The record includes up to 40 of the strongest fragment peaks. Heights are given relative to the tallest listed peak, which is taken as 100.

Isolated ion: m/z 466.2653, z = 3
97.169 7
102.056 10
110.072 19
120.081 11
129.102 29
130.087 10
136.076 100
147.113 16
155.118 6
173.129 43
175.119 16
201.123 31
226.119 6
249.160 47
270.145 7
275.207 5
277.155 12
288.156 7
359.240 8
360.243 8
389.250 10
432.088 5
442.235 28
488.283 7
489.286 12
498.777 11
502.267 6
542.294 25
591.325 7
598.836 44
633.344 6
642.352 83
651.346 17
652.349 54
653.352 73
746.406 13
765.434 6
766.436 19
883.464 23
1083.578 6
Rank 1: LSLSIHELDNKK, 99%
Chemical formula: C61H105N17O20
Calculated mass: 1395.7722 Da
Matched intensity: 50%
Backbone bonds with an ion: 9 of 11
From protein: Ubiquitin carboxyl-terminal hydrolase 7 (Usp7, Q9VYQ8)
Location: 903-914
Neutral mass: 1395.774 Da
Order not shown by the fragments: E7-D9
Ions assigned: 102.056 imm E, 110.072 imm H, 129.102 y(1)-H2O, 130.087 y(1)-NH3, 147.113 y(1), 173.129 a(2), 201.123 b(2), 270.145 internal SLS-H2O, 275.207 y(2), 288.156 internal SLS, 389.250 y(3), 442.235 y(7)(2+), 498.777 y(8)(2+), 542.294 y(9)(2+), 598.836 y(10)(2+), 633.344 y(11)-H2O(2+), 642.352 y(11)(2+), 746.406 y(6), 883.464 y(7), 1083.578 y(9)

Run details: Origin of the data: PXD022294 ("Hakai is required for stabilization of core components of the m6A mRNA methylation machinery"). Species of origin: Drosophila melanogaster. Sample conditions: strain: S2R+; material: cells; genotype: control knockdown (lacZ dsRNA). The enzyme used for digestion was trypsin. Fragmentation: HCD; instrument: Q Exactive Plus.